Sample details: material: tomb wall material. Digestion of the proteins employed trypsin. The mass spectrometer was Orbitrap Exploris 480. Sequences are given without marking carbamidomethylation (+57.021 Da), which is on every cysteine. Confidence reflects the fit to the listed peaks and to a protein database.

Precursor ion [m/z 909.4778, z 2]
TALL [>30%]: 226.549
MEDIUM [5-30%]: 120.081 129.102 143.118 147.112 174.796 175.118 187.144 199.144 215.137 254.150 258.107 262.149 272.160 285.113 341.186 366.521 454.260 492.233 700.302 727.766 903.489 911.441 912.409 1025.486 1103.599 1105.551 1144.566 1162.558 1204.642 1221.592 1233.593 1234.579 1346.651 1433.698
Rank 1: GITISIAHIEYQTESR
How sure: 99%
Lower-ranked matches: none in contention
Modified residues: none; Calculated mass: 1816.9319 Da; Precursor error: +5.0 ppm; Cleavages seen: 10 of 15; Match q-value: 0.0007; Residues the ladder does not order: G1-T3, E10-Q12, T13-E14
Peak assignments: a2 (143.12); y1 (175.12); b3-H2O (254.15); y2 (262.15); b3 (272.16); b5-H2O (454.26); y4 (492.23); y7 (912.41); y8 (1025.49); y9 (1162.56); y10 (1233.59); y11 (1346.65); y12 (1433.70)